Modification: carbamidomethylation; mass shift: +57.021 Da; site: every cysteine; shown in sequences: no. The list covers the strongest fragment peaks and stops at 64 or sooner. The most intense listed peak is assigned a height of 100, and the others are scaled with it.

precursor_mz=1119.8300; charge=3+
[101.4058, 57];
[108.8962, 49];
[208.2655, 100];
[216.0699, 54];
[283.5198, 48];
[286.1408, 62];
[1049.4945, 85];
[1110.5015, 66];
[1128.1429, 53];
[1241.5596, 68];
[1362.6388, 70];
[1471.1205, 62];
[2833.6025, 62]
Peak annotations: y9 (1049.4945), y19(2+) (1110.5015), y21(2+) (1241.5596), y23(2+) (1362.6388), y25(2+) (1471.1205), b3 (286.1408)
Top hit: LDGMGCLEFDEERAQQ[Deamidated]EDALAQQAFEEAR (confidence 25%) or LDGMGCLEFDEERAQ[Deamidated]QEDALAQQAFEEAR (confidence 25%)
Too few site-determining ions to place the modification firmly.

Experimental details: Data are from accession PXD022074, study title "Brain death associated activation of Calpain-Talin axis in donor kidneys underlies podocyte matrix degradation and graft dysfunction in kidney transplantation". Sample: Homo sapiens. Conditions of this sample: run type: fraction series; material: kidney cortex biopsy, pooled; fraction: gel slice 20. Digestion: trypsin. The experiment used Q Exactive HF as its mass spectrometer.